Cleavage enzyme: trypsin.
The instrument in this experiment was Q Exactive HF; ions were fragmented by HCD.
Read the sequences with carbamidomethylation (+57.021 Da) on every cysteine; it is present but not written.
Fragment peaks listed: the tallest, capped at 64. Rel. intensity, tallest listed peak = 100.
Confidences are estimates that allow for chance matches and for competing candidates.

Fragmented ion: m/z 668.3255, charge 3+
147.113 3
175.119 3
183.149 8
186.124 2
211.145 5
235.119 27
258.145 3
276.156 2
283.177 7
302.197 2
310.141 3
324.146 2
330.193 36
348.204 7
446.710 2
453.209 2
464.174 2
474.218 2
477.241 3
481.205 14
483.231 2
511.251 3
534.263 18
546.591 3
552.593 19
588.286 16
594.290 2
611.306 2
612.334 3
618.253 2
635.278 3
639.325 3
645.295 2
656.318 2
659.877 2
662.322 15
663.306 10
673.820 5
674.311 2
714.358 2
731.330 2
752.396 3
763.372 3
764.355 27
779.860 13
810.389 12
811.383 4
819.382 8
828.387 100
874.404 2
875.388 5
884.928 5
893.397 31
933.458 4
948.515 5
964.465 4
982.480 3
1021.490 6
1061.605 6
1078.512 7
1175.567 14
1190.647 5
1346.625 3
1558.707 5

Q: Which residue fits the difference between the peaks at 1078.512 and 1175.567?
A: Subtraction gives 97.055, which matches the residue mass of proline (P) (97.053).

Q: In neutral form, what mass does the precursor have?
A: From (m/z − 1.00728) × 3 we get 2001.955 Da.

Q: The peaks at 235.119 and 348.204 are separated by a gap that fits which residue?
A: The difference is 113.085, which corresponds to leucine or isoleucine (L/I), residue mass 113.084.

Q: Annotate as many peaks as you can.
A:
ion	m/z
y1+	175.119
y5+	477.241
y6+	534.263
y7+	663.306
y8+	764.355
y9+	893.397
y10+	1021.490
y10++	511.251
y11+	1078.512
y12+	1175.567
y12++	588.286
y14+	1346.625
y14++	673.820
y15++	731.330
y16+	1558.707
y16++	779.860
y17+++	552.593
y18++	884.928
y19++	933.458
b2+	235.119
b3+	348.204
b7+	714.358
b10+	982.480
y9-H2O+	875.388
y17-H2O++	819.382
b3-H2O+	330.193
b6-H2O+	639.325
b8-H2O+	810.389
b10-H2O+	964.465
b10-NH3++	483.231
b12-H2O++	611.306
precursor-H2O+++	662.322
internal PL-CO	183.149
internal GK	186.124
internal PL	211.145
internal KE	258.145
internal PGK	283.177
internal PPD	310.141
internal PPDGN	481.205

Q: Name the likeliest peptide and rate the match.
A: {"HPLPPDGNPGKETEGGSGTR": "99%"}